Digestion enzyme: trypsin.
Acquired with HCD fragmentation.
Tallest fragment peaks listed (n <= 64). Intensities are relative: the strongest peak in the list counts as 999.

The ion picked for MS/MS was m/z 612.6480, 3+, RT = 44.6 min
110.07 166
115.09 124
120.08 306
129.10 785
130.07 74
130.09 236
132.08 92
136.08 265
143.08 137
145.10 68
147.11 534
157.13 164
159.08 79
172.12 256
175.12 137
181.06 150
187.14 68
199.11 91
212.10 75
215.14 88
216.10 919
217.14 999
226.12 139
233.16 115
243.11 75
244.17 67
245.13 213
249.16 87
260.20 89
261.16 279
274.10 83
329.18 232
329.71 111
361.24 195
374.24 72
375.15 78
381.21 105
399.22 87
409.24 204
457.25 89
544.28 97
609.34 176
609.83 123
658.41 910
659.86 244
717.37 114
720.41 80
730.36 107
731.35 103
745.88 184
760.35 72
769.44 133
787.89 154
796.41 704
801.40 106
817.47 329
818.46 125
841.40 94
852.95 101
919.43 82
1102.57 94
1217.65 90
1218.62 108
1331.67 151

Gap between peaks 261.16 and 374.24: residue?
The peaks are 113.08 apart, matching leucine or isoleucine (L/I) with residue mass 113.08.

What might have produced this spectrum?
- MLTGDTPVTRGDAFLNK [firm]

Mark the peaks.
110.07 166 none
115.09 124 none
120.08 306 immonium F
129.10 785 y1-18
130.07 74 none
130.09 236 y1-17
132.08 92 none
136.08 265 none
143.08 137 none
145.10 68 none
147.11 534 y1
157.13 164 none
159.08 79 none
172.12 256 none
175.12 137 none
181.06 150 none
187.14 68 none
199.11 91 none
212.10 75 none
215.14 88 none
216.10 919 none
217.14 999 a2
226.12 139 none
233.16 115 none
243.11 75 none
244.17 67 none
245.13 213 b2
249.16 87 none
260.20 89 none
261.16 279 y2
274.10 83 int. TGD
329.18 232 none
329.71 111 none
361.24 195 none
374.24 72 y3
375.15 78 int. TGDT
381.21 105 none
399.22 87 int. TPVT
409.24 204 none
457.25 89 none
544.28 97 none
609.34 176 none
609.83 123 none
658.41 910 none
659.86 244 y12^2
717.37 114 y13^2
720.41 80 none
730.36 107 none
731.35 103 none
745.88 184 y14^2
760.35 72 none
769.44 133 none
787.89 154 y15-17^2
796.41 704 y15^2
801.40 106 none
817.47 329 none
818.46 125 none
841.40 94 none
852.95 101 y16^2
919.43 82 none
1102.57 94 none
1217.65 90 y11
1218.62 108 none
1331.67 151 none

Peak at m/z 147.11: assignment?
m/z 147.11 is labelled y1, which refers to the last residue (K), charge 1+.